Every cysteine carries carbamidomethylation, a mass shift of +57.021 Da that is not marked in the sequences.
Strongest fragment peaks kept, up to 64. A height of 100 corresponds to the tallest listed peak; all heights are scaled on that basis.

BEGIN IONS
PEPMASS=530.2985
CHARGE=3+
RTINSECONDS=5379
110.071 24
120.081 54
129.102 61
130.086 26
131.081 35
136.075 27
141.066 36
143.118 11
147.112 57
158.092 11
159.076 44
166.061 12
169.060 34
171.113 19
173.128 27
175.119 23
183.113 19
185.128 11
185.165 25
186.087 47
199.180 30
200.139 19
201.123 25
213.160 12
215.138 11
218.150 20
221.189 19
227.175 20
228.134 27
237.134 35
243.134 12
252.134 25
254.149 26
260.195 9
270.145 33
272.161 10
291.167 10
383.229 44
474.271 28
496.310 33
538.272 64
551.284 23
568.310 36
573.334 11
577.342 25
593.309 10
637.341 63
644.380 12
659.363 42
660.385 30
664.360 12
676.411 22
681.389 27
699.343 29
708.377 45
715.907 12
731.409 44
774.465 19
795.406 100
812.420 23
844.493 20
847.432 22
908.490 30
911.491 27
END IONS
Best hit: ANPTALLLSAVMM(+15.99)LK [tentative] or ANPTALLLSAVM(+15.99)MLK [tentative]
Source protein: Isocitrate dehydrogenase [NAD] subunit, mitochondrial (100115212, A0A7M7Q8T7)
Measured neutral mass: 1587.874 Da
Ion assignments under the best match: y1 (147.112), y2 (260.195), y4 (538.272), y5 (637.341), y6 (708.377), y7 (795.406), y8 (908.490), b2 (186.087), b6 (568.310), b7 (681.389), y1-H2O (129.102), y1-NH3 (130.086), y4-CH4SO (474.271), y6-CH4SO (644.380), y7-CH4SO (731.409), y8-CH4SO (844.493), b2-NH3 (169.060), b6-NH3 (551.284), b7-NH3 (664.360), a2 (158.092), PTA-H2O internal (252.134), LSA-H2O internal (254.149), PTA internal (270.145), LSA internal (272.161), PTAL internal (383.229), PTALL internal (496.310)

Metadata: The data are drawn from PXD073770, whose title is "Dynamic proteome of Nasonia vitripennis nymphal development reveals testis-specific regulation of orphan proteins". Sample: Nasonia vitripennis. Digested with trypsin. Spectra were acquired on Q Exactive HF.